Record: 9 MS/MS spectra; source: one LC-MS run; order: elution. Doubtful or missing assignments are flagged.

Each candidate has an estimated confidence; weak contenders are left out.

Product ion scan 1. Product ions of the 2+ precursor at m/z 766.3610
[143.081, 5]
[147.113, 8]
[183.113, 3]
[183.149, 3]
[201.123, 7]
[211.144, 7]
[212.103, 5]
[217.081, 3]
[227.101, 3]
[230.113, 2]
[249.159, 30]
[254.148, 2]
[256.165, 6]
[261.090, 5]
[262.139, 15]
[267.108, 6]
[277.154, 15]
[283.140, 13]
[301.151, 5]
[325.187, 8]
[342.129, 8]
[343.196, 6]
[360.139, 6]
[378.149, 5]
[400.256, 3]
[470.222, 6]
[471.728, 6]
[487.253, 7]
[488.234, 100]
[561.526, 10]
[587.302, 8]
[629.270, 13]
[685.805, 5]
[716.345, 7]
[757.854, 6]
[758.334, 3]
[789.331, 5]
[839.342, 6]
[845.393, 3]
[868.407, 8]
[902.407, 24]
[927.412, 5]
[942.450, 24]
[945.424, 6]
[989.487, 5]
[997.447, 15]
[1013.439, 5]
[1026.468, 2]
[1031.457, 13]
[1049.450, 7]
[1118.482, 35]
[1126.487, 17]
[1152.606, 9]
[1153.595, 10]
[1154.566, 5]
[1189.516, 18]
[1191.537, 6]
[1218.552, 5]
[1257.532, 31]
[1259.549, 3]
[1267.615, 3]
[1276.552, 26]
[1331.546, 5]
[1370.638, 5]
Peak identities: {"147.11": "y1+ +K", "262.14": "y2+ +D", "488.23": "y4+ +PQ(+0.98)", "587.30": "y5+ +V", "716.35": "y6+ +E", "845.39": "y7+ +E", "902.41": "y8+ +G", "1031.46": "y9+ +E", "1118.48": "y10+ +S", "1189.52": "y11+ +A", "1276.55": "y12+ +S", "143.08": "b2+ +AA", "256.17": "b3+ +L", "343.20": "b4+ +S", "470.22": "y4-H2O+", "1013.44": "y9-H2O+", "325.19": "b4-H2O+", "927.41": "b10-H2O+", "1026.47": "b11-H2O+", "183.11": "internal LS-H2O", "201.12": "internal LS", "217.08": "internal SE", "227.10": "internal PQ(+0.98)", "342.13": "internal PQ(+0.98)D"}
Top candidate: AALSASEGEEVPQ(+0.98)DK (prob. 0.99)
Monoisotopic mass: 1530.7049 Da
Measured neutral mass: 1530.707 Da

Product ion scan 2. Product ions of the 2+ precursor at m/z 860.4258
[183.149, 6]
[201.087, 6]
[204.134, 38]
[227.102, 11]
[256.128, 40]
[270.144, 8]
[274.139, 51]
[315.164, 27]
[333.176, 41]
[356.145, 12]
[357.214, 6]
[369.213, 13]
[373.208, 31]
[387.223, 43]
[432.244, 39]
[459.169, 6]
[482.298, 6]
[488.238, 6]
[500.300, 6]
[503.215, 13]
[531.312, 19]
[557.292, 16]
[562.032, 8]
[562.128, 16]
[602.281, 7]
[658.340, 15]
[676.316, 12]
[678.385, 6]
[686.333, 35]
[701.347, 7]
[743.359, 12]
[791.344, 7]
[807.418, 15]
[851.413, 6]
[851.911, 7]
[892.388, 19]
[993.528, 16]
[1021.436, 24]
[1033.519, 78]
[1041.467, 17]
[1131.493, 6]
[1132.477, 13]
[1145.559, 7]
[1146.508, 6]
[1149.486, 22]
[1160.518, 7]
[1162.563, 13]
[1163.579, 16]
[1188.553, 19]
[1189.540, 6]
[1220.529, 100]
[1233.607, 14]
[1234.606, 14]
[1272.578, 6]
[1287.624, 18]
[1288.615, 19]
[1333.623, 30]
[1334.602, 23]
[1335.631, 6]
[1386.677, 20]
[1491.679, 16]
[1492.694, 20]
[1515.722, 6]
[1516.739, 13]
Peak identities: {"373.21": "y3+ +PEK", "488.24": "y4+ +D", "676.32": "y6+ +TS", "791.34": "y7+ +D", "892.39": "y8+ +T", "1021.44": "y9+ +Q(+0.98)", "1149.49": "y10+ +Q", "1220.53": "y11+ +A", "1333.62": "y12+ +I", "274.14": "b3+ +SSV", "387.22": "b4+ +L", "500.30": "b5+ +I", "1145.56": "b11+", "1131.49": "y10-H2O+", "1132.48": "y10-NH3+", "256.13": "b3-H2O+", "369.21": "b4-H2O+", "482.30": "b5-H2O+", "851.41": "precursor-H2O++", "851.91": "precursor-NH3++"}
Top candidate: SSVLIAQQ(+0.98)TDTSDPEK (prob. 0.90)
Monoisotopic mass: 1718.8210 Da
Measured neutral mass: 1718.837 Da

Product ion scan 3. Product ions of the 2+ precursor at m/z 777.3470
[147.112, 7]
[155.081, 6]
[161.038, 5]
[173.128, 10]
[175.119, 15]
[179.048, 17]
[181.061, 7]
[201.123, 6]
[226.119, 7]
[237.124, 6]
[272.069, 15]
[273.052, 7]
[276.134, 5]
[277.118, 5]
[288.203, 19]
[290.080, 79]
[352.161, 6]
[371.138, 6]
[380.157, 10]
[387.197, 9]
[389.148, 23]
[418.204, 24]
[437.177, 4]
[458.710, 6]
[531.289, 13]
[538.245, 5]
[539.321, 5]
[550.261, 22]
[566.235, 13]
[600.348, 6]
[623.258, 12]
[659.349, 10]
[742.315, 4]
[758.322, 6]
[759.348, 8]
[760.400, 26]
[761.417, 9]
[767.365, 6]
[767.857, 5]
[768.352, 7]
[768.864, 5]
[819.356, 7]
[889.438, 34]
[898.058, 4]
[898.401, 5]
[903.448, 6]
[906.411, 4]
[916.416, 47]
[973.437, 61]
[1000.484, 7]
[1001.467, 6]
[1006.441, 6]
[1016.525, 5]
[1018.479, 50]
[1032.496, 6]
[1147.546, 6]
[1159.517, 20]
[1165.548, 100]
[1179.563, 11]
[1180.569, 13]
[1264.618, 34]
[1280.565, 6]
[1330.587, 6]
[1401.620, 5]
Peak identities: {"175.12": "y1+ +R", "418.20": "y4+ +GGE", "531.29": "y5+ +I", "659.35": "y6+ +Q", "760.40": "y7+ +T", "889.44": "y8+ +E", "1018.48": "y9+ +E", "1165.55": "y10+ +F", "1264.62": "y11+ +V", "290.08": "b2+ +C(+57.02)Q(+0.98)", "389.15": "b3+ +V", "1147.55": "y10-H2O+", "272.07": "b2-H2O+", "273.05": "b2-NH3+", "371.14": "b3-H2O+", "277.12": "internal FE"}
Top candidate: C(+57.02)Q(+0.98)VFEETQIGGER (prob. 0.99)
Monoisotopic mass: 1552.6828 Da
Measured neutral mass: 1552.679 Da

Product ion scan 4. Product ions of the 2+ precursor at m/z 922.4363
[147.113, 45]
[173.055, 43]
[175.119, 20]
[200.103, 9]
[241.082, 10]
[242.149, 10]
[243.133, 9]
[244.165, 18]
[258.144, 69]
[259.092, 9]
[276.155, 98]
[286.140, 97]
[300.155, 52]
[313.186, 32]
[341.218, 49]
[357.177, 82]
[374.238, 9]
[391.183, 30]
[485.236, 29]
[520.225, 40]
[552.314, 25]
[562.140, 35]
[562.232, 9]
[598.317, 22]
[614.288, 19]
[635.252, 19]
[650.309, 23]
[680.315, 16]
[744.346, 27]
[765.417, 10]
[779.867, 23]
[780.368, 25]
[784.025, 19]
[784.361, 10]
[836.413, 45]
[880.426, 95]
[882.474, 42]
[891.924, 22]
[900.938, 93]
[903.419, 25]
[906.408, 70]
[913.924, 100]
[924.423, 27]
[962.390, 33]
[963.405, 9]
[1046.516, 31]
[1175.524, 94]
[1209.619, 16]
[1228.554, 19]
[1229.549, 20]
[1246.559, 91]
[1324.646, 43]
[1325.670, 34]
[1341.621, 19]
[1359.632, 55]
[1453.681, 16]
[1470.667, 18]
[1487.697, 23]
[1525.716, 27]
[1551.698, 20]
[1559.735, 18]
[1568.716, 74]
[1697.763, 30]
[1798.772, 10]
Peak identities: {"147.11": "y1+ +K", "276.16": "y2+ +E", "391.18": "y3+ +D", "520.23": "y4+ +E", "635.25": "y5+ +D", "962.39": "y8+ +PTE", "1175.52": "y10+ +GR", "1246.56": "y11+ +A", "1359.63": "y12+ +I", "680.32": "y12++", "1487.70": "y13+ +Q", "744.35": "y13++", "779.87": "y14++ +A", "836.41": "y15++ +L", "173.06": "b1+ +(+43.01)-E", "286.14": "b2+ +L", "357.18": "b3+ +A", "485.24": "b4+ +Q", "598.32": "b5+ +I", "882.47": "b8+ +AGR", "1209.62": "b11+ +PTE", "1324.65": "b12+ +D", "1453.68": "b13+ +E", "1568.72": "b14+ +D", "1697.76": "b15+ +E", "1228.55": "y11-H2O+", "1341.62": "y12-H2O+", "1470.67": "y13-NH3+", "1551.70": "b14-NH3+", "258.14": "a2+", "913.92": "precursor-NH3++", "200.10": "internal AQ", "242.15": "internal QI", "313.19": "internal LAQ", "780.37": "y14++ 13C", "1229.55": "y11-H2O+ 13C"}
Top candidate: (+43.01)-ELAQIAGRPTEDEDEK (prob. 0.99)
Monoisotopic mass: 1842.8596 Da
Measured neutral mass: 1842.858 Da

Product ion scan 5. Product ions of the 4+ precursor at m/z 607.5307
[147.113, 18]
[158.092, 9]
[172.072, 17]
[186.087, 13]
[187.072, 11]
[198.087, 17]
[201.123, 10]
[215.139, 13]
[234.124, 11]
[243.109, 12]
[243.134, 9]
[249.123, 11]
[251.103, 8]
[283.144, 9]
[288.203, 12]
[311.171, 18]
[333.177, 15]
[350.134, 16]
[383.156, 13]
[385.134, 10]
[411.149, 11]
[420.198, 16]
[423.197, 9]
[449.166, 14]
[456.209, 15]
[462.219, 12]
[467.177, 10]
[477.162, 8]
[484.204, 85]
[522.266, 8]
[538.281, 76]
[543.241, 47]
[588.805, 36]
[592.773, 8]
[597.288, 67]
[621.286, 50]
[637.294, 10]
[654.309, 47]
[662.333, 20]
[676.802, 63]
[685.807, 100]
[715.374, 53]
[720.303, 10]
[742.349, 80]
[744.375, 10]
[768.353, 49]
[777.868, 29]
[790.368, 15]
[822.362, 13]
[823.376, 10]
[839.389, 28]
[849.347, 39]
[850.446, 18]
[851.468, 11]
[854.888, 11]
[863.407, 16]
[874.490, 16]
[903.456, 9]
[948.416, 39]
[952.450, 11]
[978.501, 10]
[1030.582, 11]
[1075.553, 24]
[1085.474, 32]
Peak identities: {"147.11": "y1+ +K", "333.18": "y3+ +GE", "462.22": "y4+ +E", "720.30": "y6+ +EE", "849.35": "y7+ +E", "948.42": "y8+ +V", "1085.47": "y9+ +H", "543.24": "y9++", "592.77": "y10++ +V", "621.29": "y11++ +G", "685.81": "y12++ +E", "742.35": "y13++ +L", "777.87": "y14++ +A", "863.41": "y16++ +GN", "676.80": "y12-H2O++", "854.89": "y16-NH3++", "243.11": "internal GNA", "423.20": "internal EGVH"}
Top candidate: (+42.01)-M(+15.99)ENGVLGNALEGVHVEEEEGEK (prob. 0.99)
Monoisotopic mass: 2426.0907 Da
Measured neutral mass: 2426.094 Da

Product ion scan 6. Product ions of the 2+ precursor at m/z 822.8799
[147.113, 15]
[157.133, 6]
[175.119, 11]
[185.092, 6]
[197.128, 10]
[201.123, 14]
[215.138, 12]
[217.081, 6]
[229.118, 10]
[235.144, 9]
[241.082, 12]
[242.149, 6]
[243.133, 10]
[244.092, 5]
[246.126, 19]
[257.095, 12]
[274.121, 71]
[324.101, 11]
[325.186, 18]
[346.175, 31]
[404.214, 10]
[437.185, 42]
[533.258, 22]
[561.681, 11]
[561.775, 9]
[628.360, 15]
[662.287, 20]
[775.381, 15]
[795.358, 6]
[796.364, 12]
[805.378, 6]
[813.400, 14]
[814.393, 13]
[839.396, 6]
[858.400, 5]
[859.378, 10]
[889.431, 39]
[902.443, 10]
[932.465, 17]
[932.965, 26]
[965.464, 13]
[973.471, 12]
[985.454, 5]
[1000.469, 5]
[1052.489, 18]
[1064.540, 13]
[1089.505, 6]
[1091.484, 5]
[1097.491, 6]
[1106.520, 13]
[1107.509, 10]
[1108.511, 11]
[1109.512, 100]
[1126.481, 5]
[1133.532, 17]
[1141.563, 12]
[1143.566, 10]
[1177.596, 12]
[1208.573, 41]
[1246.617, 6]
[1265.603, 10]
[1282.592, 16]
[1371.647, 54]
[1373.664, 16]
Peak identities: {"147.11": "y1+ +K", "404.21": "y3+ +EQ", "533.26": "y4+ +Q(+0.98)", "775.38": "y6+ +IE", "889.43": "y7+ +N", "1052.49": "y8+ +Y", "1109.51": "y9+ +G", "1208.57": "y10+ +V", "1371.65": "y11+ +Y", "274.12": "b2+ +LC(+57.02)", "437.19": "b3+ +Y", "965.46": "b8-H2O+", "246.13": "a2+", "215.14": "internal IE-CO", "243.13": "internal IE", "324.10": "internal C(+57.02)Y"}
Top candidate: LC(+57.02)YVGYNIEQ(+0.98)EQK (prob. 0.95)
Monoisotopic mass: 1643.7501 Da
Measured neutral mass: 1643.745 Da

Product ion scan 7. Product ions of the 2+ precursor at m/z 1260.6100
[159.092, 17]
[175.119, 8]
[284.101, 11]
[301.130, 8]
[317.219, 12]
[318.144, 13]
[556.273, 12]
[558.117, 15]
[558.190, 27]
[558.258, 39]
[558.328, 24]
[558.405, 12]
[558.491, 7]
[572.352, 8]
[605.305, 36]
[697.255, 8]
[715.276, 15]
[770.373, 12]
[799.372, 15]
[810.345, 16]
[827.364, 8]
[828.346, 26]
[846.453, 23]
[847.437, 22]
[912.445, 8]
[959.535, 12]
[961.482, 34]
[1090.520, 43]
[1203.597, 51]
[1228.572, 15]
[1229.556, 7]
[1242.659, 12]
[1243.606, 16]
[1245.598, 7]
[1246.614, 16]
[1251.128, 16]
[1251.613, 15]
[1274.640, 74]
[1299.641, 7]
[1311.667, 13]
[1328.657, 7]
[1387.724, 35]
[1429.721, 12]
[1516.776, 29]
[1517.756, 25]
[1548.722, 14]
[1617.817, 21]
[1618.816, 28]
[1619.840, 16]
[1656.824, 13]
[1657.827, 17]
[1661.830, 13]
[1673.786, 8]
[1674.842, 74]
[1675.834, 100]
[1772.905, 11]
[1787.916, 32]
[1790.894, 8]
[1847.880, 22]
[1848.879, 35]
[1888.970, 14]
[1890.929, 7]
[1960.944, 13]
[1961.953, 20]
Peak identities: {"317.22": "y3+ +GLK", "605.31": "y5+ +C(+57.02)Q", "846.45": "y7+ +QI", "961.48": "y8+ +D", "1090.52": "y9+ +E", "1203.60": "y10+ +I", "1274.64": "y11+ +A", "1387.72": "y12+ +I", "1516.78": "y13+ +E", "1617.82": "y14+ +T", "1674.84": "y15+ +G", "1787.92": "y16+ +L", "1888.97": "y17+ +T", "301.13": "b2+ +WN", "1673.79": "b15+", "1656.82": "y15-H2O+", "1657.83": "y15-NH3+", "284.10": "b2-NH3+", "715.28": "b6-NH3+", "827.36": "b7-H2O+", "828.35": "b7-NH3+", "159.09": "imm(W)", "1618.82": "y14+ 13C", "1675.83": "y15+ 13C"}
Top candidate: WNTDNTLGTEIAIEDQIC(+57.02)QGLK via the M+1 peak (prob. 0.90)
Monoisotopic mass: 2518.2010 Da
Measured neutral mass: 2519.205 Da (M+1 peak)

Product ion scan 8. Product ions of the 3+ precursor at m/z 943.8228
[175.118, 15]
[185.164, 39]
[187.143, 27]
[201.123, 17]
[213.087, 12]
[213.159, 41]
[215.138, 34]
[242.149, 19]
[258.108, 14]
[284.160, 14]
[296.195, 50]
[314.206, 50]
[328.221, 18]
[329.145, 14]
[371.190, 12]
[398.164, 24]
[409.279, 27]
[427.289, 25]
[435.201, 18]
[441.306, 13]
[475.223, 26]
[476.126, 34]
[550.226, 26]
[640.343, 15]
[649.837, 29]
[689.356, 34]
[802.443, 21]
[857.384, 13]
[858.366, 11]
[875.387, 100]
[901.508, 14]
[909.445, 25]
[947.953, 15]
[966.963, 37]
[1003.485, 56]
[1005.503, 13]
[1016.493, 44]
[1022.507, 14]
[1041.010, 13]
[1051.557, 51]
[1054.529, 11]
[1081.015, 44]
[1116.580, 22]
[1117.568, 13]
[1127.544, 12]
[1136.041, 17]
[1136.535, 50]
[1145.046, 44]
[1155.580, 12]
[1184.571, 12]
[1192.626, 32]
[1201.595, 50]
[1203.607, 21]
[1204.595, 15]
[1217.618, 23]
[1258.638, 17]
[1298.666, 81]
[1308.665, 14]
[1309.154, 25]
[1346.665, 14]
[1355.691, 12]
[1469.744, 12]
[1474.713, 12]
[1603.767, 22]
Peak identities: {"435.20": "y3+ +C(+57.02)QK", "550.23": "y4+ +D", "875.39": "y7+ +PLD", "1003.49": "y8+ +K", "1116.58": "y9+ +I", "1217.62": "y10+ +T", "1346.67": "y11+ +E", "1474.71": "y12+ +Q", "1603.77": "y13+ +E", "909.45": "y15++ +TI", "966.96": "y16++ +D", "1016.49": "y17++ +V", "1081.02": "y18++ +E", "1145.05": "y19++ +Q", "1201.60": "y20++ +L", "1308.67": "y22++ +TL", "213.16": "b2+ +LV", "314.21": "b3+ +T", "427.29": "b4+ +L", "857.38": "y7-H2O+", "858.37": "y7-NH3+", "1136.04": "y19-H2O++", "1136.54": "y19-NH3++", "296.20": "b3-H2O+", "409.28": "b4-H2O+", "185.16": "a2+", "187.14": "internal TL-CO", "201.12": "internal VT", "215.14": "internal TL", "242.15": "internal LQ", "258.11": "internal QE", "328.22": "internal TLL", "371.19": "internal LQE"}
Top candidate: LVTLLQEVDTIEQETIKPLDDC(+57.02)QK via the M+1 peak (prob. 0.90)
Monoisotopic mass: 2827.4525 Da
Measured neutral mass: 2828.447 Da (M+1 peak)

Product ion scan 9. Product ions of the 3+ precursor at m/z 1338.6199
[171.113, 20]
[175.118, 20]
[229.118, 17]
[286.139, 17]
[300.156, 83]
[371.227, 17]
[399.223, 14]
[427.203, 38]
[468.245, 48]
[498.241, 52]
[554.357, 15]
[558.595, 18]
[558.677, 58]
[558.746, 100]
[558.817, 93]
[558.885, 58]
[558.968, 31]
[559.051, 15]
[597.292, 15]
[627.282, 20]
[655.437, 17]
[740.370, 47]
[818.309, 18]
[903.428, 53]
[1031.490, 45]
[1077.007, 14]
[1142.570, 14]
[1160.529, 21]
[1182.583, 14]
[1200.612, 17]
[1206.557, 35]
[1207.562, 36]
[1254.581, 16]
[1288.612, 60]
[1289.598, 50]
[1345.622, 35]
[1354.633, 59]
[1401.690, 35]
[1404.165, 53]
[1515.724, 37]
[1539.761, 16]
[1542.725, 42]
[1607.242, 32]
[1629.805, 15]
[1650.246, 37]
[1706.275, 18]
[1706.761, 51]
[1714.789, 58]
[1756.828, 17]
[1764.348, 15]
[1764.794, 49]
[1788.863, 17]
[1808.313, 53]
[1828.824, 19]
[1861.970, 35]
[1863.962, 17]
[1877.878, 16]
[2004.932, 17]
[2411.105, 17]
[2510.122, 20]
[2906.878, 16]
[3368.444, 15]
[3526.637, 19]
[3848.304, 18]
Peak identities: {"175.12": "y1+ +R", "427.20": "y3+ +HD", "498.24": "y4+ +A", "627.28": "y5+ +E", "740.37": "y6+ +L", "903.43": "y7+ +Y", "1031.49": "y8+ +Q", "1160.53": "y9+ +E", "1288.61": "y10+ +Q", "1401.69": "y11+ +L", "1515.72": "y12+ +N", "1788.86": "y14+ +C(+57.02)L", "1254.58": "y20++", "1354.63": "y22++ +Q(+0.98)A", "1404.17": "y23++ +V", "1542.73": "y25++ +NY", "1607.24": "y26++ +E", "1764.79": "y29++ +VES", "1808.31": "y30++ +S", "171.11": "b2+ +LG", "300.16": "b3+ +E", "399.22": "b4+ +V", "1207.56": "b11+", "1345.62": "y22-H2O++", "1706.28": "y28-H2O++", "1706.76": "y28-NH3++", "468.25": "b5-H2O+", "1289.60": "b12-NH3+", "371.23": "a4+", "229.12": "internal EV", "286.14": "internal GEV"}
Top candidate: LGEVSVESENYVQ(+0.98)AVEEFQSC(+57.02)LNLQEQYLEAHDR (prob. 0.80); or LGEVSVESENYVQAVEEFQ(+0.98)SC(+57.02)LNLQEQYLEAHDR (prob. 0.15)
The site of the modification is ambiguous.
Measured neutral mass: 4012.838 Da

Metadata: The sample is from Homo sapiens. Sample details: strain: NB4; material: cells; medium: RPMI-1640; method: label-free nanoLC-MS/MS, Q Exactive, Top10 HCD. enzyme=trypsin. How were the ions fragmented? By HCD.